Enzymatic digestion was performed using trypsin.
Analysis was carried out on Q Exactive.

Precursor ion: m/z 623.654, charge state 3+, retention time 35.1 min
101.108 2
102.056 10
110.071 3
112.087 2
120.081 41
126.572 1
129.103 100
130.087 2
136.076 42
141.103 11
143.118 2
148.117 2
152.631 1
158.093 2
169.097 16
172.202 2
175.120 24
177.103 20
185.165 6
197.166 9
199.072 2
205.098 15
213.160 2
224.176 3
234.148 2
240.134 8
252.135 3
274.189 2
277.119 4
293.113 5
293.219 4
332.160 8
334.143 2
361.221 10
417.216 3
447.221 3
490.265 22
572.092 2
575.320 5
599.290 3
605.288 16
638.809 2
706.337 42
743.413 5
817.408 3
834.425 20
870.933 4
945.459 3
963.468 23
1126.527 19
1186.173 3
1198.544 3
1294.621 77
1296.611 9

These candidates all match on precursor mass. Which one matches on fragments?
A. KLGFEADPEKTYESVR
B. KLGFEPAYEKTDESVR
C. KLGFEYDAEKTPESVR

Best fit: B
Matched b and y ions: 7 for A, 14 for B and 7 for C.

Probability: 0.99
Ion assignments:
mz,ion
101.11,a1
102.06,immonium E
112.09,immonium R-NH3
120.08,immonium F
136.08,immonium Y
141.10,b3-H2O^2+
158.09,y1-NH3
169.10,internal PA
175.12,y1
177.10,internal GF-CO
205.10,internal GF
224.18,b2-H2O
274.19,y2
277.12,internal FE
293.11,internal YE
332.16,internal PAY
334.14,internal GFE
361.22,y3
447.22,internal LGFE
490.27,y4
575.32,b5
599.29,y10^2+
605.29,y5
638.81,y11-H2O^2+
706.34,y6
743.41,b7
817.41,y7-NH3
834.43,y7
870.93,y15^2+
945.46,y8-H2O
963.47,y8
1126.53,y9
1294.62,y11